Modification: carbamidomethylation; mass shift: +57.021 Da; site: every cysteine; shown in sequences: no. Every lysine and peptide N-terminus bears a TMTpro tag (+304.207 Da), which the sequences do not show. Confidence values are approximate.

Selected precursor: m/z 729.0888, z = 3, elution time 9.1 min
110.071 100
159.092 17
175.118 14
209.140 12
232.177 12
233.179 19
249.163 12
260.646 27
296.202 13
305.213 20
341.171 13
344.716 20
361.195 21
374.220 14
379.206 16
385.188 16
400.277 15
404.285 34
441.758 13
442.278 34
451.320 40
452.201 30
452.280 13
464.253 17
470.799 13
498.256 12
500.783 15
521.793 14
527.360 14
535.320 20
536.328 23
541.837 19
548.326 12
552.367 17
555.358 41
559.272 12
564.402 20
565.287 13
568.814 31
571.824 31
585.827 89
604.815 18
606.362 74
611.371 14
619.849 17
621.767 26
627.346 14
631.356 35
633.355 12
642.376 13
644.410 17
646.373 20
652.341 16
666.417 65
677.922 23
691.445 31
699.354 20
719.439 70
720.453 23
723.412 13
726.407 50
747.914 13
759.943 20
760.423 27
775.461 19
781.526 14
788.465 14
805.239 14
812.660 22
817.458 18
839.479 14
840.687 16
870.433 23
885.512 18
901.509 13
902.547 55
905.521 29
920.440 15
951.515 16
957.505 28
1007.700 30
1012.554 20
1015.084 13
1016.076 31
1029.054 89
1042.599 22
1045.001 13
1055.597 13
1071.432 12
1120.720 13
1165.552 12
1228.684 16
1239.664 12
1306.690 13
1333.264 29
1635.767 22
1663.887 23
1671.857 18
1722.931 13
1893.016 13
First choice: VMALWHQLHVNTK
Reliability: 99%
PTMs: only the fixed ones
Formula: C88[13C]14H163N23[15N]4O23S
Share of listed intensity explained: 34%
Bond coverage: 11 of 12
Taxon: Homo sapiens
Annotation:
110.071	immonium H
159.092	immonium W
305.213	intact tag
404.285	b1
451.320	y1
521.793	b6^2
535.320	b2
552.367	y2
565.287	int(LWHQ)
585.827	b7^2
606.362	b3
633.355	b8-H2O^2
642.376	b8^2
666.417	y3
719.439	b4
723.412	precursor-NH3^3
760.423	b10^2
817.458	b11^2
885.512	y5-NH3
902.547	y5
905.521	b5
1042.599	b6

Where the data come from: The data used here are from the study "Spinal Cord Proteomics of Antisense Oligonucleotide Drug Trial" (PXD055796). Sample organism: Homo sapiens. Sample details: run type: fraction series; material: spinal cord tissue; extract: high-pH reversed-phase peptide fraction; fraction: 54. Proteins were cut into peptides with trypsin. The instrument in this experiment was Orbitrap Astral; ions were fragmented by HCD.